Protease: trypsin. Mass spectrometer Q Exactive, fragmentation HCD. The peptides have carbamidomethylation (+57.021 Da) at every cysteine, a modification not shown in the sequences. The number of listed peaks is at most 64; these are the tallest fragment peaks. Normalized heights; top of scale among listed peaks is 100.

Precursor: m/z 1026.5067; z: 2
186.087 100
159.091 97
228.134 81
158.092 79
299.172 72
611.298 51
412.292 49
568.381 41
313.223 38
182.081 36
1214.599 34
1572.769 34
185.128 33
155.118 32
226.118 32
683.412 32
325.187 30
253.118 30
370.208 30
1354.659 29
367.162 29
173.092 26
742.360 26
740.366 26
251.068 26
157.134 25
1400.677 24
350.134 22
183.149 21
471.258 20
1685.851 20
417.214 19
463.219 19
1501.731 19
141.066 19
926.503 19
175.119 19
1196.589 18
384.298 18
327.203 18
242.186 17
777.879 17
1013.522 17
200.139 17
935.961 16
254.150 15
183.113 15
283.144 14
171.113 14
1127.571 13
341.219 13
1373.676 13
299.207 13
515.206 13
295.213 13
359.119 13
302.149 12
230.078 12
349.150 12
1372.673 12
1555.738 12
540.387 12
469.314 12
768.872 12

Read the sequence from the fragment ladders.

With m/z 1026.5067 and charge 2+, the precursor has a neutral mass of 2050.999 Da.

y series from the C-terminal end, starting value H2O + H+ (19.018):
y1 182.081: +163.063 = Y
y2 253.118: +71.037 = A
y3 367.162: +114.044 = N
Interval from the last y ion to the full peptide (MH+): 1684.84 = residues left unassigned

The b ladder begins at 1.007 (a proton) and is read from the N-terminus:
b2 242.186: +241.179 = a gap that fits K + L/I (order open)
b3 313.223: +71.037 = A
b4 412.292: +99.069 = V
b5 469.314: +57.022 = G
b6 568.381: +99.067 = V
b7 683.412: +115.031 = D
b9 926.503: +243.091 = a gap that fits D + Q, or E + N, or G + W (order open)
b10 1013.522: +87.019 = S
b? 1127.571: +114.049 = tentatively N, or G + G
b? 1214.599: +87.028 = S
b? 1400.677: +186.078 = W
b? 1501.731: +101.054 = T
b? 1572.769: +71.038 = A
b? 1685.851: +113.082 = L/I
Difference between MH+ less water and the last b ion: 348.14 = residues left unassigned

What the steps support is {241.179}AVGVD{243.091}S{114.049}SWTALNAY; they leave the rest open. L is written for L/I.

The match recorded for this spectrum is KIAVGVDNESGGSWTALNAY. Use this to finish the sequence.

241.179 = KI (calculated 241.179)
243.091 = NE (calculated 243.086)
114.049 = GG (calculated 114.043)
Total: 2050.996 Da calculated, 2050.999 Da from the precursor.

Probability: 0.99
Peak identities: 182.081 -> y1; 253.118 -> y2; 367.162 -> y3; 242.186 -> b2; 313.223 -> b3; 412.292 -> b4; 469.314 -> b5; 568.381 -> b6; 683.412 -> b7; 926.503 -> b9; 1013.522 -> b10; 1127.571 -> b12; 1214.599 -> b13; 1400.677 -> b14; 1501.731 -> b15; 1572.769 -> b16; 1685.851 -> b17; 935.961 -> b19(2+); 349.150 -> y3-H2O; 350.134 -> y3-NH3; 463.219 -> y4-NH3; 295.213 -> b3-H2O; 1196.589 -> b13-H2O; 742.360 -> b15-H2O(2+); 1555.738 -> b16-NH3; 777.879 -> b16-H2O(2+); 384.298 -> a4; 540.387 -> a6; 157.134 -> internal IA-CO; 158.092 -> internal NA-CO; 171.113 -> internal AV; 173.092 -> internal TA; 185.128 -> internal IA; 186.087 -> internal NA; 200.139 -> internal LN-CO; 228.134 -> internal LN; 230.078 -> internal DN; 299.172 -> internal ALN; 327.203 -> internal AVGV; 341.219 -> internal IAVG; 359.119 -> internal DNE; 370.208 -> internal ALNA; 159.091 -> immonium W